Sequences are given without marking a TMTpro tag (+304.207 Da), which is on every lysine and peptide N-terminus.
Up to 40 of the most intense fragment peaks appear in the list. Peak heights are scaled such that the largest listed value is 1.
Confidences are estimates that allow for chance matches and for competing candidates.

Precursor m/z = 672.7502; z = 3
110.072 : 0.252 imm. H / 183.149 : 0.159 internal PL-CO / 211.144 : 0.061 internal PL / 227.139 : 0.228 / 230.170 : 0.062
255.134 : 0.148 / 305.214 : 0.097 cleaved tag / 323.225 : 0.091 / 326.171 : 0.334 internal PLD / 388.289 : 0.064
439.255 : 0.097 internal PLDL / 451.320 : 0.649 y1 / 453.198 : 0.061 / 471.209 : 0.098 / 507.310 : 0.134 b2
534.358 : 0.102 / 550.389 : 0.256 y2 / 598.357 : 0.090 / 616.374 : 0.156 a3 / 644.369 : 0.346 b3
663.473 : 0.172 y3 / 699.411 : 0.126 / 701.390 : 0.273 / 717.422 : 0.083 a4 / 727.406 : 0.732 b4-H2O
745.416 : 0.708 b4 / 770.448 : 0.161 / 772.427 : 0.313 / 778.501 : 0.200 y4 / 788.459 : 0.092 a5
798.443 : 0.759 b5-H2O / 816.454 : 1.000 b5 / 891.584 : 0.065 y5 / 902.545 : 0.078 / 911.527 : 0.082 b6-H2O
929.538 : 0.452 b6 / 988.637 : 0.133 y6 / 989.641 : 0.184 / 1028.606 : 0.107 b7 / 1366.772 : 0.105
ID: TTHTALVPLDLVK
Probability: 99%
Calculated monoisotopic mass: 2015.2276 Da
Mass error: +0.6 ppm
Protein match: Solute carrier family 25 member 3 (SLC25A3, Q00325)
Residues: 78-90
Specificity: one end was not made by the enzyme

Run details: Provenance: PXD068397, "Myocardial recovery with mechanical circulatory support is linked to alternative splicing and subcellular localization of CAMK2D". Species sampled: Homo sapiens. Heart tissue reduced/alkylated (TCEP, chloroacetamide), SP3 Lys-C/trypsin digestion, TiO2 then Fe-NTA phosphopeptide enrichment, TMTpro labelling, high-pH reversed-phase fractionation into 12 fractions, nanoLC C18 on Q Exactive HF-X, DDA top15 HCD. Proteolysis was carried out with trypsin. Spectrometer: Q Exactive HF-X. Processing: isotope clusters collapsed and converted to charge 1; other peaks left as measured.